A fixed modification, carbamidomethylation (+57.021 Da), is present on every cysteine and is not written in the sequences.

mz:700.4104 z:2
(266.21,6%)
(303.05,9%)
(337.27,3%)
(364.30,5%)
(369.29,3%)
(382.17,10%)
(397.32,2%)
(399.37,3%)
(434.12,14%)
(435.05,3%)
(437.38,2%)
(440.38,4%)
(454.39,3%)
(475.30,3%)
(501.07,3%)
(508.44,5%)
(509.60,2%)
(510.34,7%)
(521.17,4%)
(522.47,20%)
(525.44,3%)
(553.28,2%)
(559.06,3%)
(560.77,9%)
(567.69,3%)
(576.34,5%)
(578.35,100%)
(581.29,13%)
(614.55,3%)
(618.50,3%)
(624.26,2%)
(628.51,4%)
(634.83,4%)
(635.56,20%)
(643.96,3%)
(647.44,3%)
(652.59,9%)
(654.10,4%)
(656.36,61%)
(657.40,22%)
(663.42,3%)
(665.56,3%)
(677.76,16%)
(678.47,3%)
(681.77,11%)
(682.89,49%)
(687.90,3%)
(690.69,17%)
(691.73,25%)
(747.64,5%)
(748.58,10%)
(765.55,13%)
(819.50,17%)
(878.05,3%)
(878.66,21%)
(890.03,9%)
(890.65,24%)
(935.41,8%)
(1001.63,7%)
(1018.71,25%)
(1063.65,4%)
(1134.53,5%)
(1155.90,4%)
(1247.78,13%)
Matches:
* LMHQAALLGQALK(+6.02) (confident, 99%)
Modifications: a heavy SILAC label on K13 | Chemical formula: C56[13C]6H108N18O16S | Precursor mass error: -3.6 ppm | Explained intensity: 55% | Species: Mus musculus | Precursor neutral mass: 1398.806 Da | Order taken from the database: none
Identified fragments: y2 +LK(+6.02) = 266.21; y3 +A = 337.27; y5 +GQ = 522.47; y6 +L = 635.56; y7 +L = 748.58; y8 +A = 819.50; y9 +A = 890.65; y10 +Q = 1018.71; y11 +H = 1155.90; y11(2+) = 578.35; y12(2+) +M = 643.96; b3 +LMH = 382.17; b4 +Q = 510.34; b5 +A = 581.29; b6 +A = 652.59; b7 +L = 765.55; b8 +L = 878.66; b9 +G = 935.41; b10 +Q = 1063.65; b11 +A = 1134.53; b12 +L = 1247.78; y6-17 = 618.50; y10-17 = 1001.63; b3-18 = 364.30; a5 = 553.28; precursor-18(2+) = 691.73

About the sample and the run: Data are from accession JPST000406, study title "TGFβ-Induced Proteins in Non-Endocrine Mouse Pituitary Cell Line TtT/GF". The analysed material came from Mus musculus. Conditions of this sample: strain: TtT/GF; material: cultured cells; silac mix: vehicle (light) and TGFβ (heavy); fraction: fraction 23. Digestion of the proteins employed trypsin. Instrument used: LTQ Orbitrap. Low-resolution MS/MS; allow 0.5 m/z on fragment masses.